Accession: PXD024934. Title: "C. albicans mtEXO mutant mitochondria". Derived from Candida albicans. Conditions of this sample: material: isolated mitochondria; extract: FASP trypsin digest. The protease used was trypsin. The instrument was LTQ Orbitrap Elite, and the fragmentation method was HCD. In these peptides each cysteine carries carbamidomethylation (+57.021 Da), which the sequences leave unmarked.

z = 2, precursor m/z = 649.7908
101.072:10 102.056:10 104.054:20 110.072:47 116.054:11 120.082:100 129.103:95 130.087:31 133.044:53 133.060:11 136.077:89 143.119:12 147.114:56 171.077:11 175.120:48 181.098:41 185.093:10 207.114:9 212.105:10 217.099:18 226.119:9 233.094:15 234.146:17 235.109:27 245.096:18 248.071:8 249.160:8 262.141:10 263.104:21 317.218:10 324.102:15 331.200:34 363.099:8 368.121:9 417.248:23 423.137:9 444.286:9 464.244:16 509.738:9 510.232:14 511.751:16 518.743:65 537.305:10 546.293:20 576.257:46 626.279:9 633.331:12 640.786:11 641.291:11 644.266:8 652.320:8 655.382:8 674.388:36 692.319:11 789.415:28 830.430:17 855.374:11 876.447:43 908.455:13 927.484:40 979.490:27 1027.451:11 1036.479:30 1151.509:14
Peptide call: FDCSDKELER
Estimated probability: 0.99
Alternative assignments: none
Modified residues: only the fixed ones; Matched intensity: 43%; Bond coverage: 8 of 9; Protein: Autophagy-related protein 27 (ATG27, Q5A5S7); Residues: 16-25; Neutral mass: 1297.567 Da; Peptide ends: one end was not made by the enzyme; Stretches of unproven order: L8-E9
What each peak is:
101.072 10 unassigned
102.056 10 imm E
104.054 20 unassigned
110.072 47 unassigned
116.054 11 unassigned
120.082 100 imm F
129.103 95 unassigned
130.087 31 unassigned
133.044 53 imm C(cam)
133.060 11 unassigned
136.077 89 unassigned
143.119 12 unassigned
147.114 56 unassigned
171.077 11 unassigned
175.120 48 y1
181.098 41 unassigned
185.093 10 unassigned
207.114 9 unassigned
212.105 10 unassigned
217.099 18 unassigned
226.119 9 unassigned
233.094 15 unassigned
234.146 17 unassigned
235.109 27 a2
245.096 18 b2-H2O
248.071 8 unassigned
249.160 8 unassigned
262.141 10 unassigned
263.104 21 b2
317.218 10 unassigned
324.102 15 unassigned
331.200 34 unassigned
363.099 8 DCS internal
368.121 9 unassigned
417.248 23 y3
423.137 9 b3
444.286 9 unassigned
464.244 16 unassigned
509.738 9 y8-H2O++
510.232 14 y8-NH3++
511.751 16 unassigned
518.743 65 y8++
537.305 10 unassigned
546.293 20 y4
576.257 46 y9++
626.279 9 unassigned
633.331 12 unassigned
640.786 11 precursor-H2O++
641.291 11 precursor-H2O++ 13C
644.266 8 unassigned
652.320 8 unassigned
655.382 8 unassigned
674.388 36 y5
692.319 11 unassigned
789.415 28 y6
830.430 17 unassigned
855.374 11 unassigned
876.447 43 y7
908.455 13 unassigned
927.484 40 unassigned
979.490 27 unassigned
1027.451 11 unassigned
1036.479 30 y8
1151.509 14 y9